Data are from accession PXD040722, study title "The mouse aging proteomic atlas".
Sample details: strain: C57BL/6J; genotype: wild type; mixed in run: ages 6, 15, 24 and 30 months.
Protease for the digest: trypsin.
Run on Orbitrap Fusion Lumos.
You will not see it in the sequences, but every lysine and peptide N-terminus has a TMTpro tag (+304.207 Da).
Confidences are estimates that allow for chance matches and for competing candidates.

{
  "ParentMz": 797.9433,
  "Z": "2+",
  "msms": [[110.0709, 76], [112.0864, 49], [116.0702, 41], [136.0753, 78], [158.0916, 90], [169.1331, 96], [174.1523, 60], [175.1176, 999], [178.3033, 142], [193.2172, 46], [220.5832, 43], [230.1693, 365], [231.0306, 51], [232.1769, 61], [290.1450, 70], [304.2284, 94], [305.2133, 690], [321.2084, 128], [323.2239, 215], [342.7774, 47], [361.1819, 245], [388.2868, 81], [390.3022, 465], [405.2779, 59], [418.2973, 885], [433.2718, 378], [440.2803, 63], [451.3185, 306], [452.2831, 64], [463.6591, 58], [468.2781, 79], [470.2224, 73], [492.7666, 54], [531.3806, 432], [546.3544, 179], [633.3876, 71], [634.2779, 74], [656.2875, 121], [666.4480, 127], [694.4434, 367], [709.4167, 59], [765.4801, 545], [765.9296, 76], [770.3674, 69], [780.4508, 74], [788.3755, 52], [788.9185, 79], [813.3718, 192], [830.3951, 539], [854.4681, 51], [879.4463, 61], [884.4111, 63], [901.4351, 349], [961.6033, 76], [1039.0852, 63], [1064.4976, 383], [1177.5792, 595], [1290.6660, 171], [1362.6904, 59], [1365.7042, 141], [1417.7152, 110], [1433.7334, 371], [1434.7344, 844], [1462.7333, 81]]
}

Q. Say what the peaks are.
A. 175.1176 (y(1)) | 290.1450 (y(2)) | 361.1819 (y(3)) | 634.2779 (y(6)) | 830.3951 (y(8)) | 901.4351 (y(9)) | 1064.4976 (y(10)) | 1177.5792 (y(11)) | 418.2973 (b(1)) | 531.3806 (b(2)) | 694.4434 (b(3)) | 765.4801 (b(4)) | 961.6033 (b(6)) | 158.0916 (y(1)-17) | 813.3718 (y(8)-17) | 884.4111 (y(9)-17) | 390.3022 (a(1)) | 666.4480 (a(3)) | 470.2224 (internal PVGSE) | 112.0864 (imm. R-17) | 136.0753 (imm. Y) | 305.2133 (intact tag)

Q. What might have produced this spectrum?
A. ILYAPVGSEADR (0.99)

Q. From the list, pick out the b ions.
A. b1, b2, b3, b4 and b6.

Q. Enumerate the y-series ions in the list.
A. y1, y2, y3, y6, y8, y9, y10 and y11.

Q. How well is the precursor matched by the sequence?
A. Error +2.1 ppm vs. calculated m/z 797.9416.